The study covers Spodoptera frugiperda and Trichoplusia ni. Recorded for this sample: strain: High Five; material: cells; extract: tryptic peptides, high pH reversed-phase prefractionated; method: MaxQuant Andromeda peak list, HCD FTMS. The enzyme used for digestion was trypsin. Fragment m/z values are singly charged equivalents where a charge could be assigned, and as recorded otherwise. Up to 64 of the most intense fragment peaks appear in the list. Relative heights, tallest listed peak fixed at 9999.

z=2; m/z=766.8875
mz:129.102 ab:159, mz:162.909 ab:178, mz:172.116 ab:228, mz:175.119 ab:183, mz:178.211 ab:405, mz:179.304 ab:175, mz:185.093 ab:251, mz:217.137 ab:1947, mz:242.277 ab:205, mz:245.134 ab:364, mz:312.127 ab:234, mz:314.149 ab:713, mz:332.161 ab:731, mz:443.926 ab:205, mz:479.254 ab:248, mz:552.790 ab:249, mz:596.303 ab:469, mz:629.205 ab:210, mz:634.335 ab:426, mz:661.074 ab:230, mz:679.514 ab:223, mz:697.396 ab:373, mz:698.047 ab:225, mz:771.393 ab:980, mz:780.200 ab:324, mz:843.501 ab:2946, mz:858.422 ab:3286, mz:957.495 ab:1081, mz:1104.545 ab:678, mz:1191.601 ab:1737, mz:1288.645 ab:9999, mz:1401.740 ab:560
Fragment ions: 175.119 y_1, 185.093 internal PS, 217.137 a_2, 245.134 b_2, 314.149 internal PSF-H2O, 332.161 internal PSF, 479.254 y_8++, 552.790 y_9++, 596.303 y_10++, 634.335 y_5, 771.393 y_6, 858.422 y_7, 957.495 y_8, 1104.545 y_9, 1191.601 y_10, 1288.645 y_11, 1401.740 y_12
Peptide matches:
* MLPSFVSHSVWSR, 0.99
Molecular formula: C70H105N19O18S; Bonds covered: 9 of 12; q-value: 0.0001; From protein: Acyl-CoA synthetase family member 3, mitochondrial (LOC113494291, A0A7E5VJJ2); Position in protein: 296-308; Taxon: Trichoplusia ni